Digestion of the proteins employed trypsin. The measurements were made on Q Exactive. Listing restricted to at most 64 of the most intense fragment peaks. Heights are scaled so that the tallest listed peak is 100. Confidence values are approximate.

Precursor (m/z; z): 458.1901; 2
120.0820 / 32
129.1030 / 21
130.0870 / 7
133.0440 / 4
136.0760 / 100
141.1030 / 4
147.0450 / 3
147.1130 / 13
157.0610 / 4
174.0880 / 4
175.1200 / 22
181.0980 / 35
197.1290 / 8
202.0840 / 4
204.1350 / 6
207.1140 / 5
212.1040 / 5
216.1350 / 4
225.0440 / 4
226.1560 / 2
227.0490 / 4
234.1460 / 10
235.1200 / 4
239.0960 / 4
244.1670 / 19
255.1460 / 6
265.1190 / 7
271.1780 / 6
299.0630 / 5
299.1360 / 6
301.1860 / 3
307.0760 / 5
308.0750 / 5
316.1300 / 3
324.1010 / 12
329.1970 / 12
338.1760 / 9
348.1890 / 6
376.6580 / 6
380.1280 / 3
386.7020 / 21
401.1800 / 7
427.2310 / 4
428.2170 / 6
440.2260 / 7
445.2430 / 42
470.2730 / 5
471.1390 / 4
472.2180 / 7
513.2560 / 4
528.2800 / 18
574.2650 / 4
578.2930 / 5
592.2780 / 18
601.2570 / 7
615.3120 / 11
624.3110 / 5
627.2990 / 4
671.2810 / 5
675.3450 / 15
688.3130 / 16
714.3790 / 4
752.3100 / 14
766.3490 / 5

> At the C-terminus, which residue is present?
Lysine [K].

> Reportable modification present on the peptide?
Yes, it bears carbamidomethylation on C2 and oxidation on M3.

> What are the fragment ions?
y1-H2O at 129.1030, y1-NH3 at 130.0870, immonium C(cam) at 133.0440, immonium Y at 136.0760, y1 at 147.1130, y2-H2O at 216.1350, y2 at 234.1460, PNS internal at 299.1360, b2 at 324.1010, y3 at 348.1890, y6 2+ at 376.6580, y4-H2O at 427.2310, y4-NH3 at 428.2170, y4 at 445.2430, b3 at 471.1390, y5-CH4SO at 528.2800, y5-H2O at 574.2650, y5 at 592.2780, y6-CH4SO at 688.3130, y6 at 752.3100

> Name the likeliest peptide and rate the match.
YC(+57.02)M(+15.99)PNSK (high)

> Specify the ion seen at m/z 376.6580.
The ion y6 2+ gives the peak at m/z 376.6580; it corresponds to the last 6 residues (CMPNSK), charge 2+.

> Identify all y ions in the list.
y1, y2, y3, y4, y5 and y6.

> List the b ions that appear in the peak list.
b2 and b3.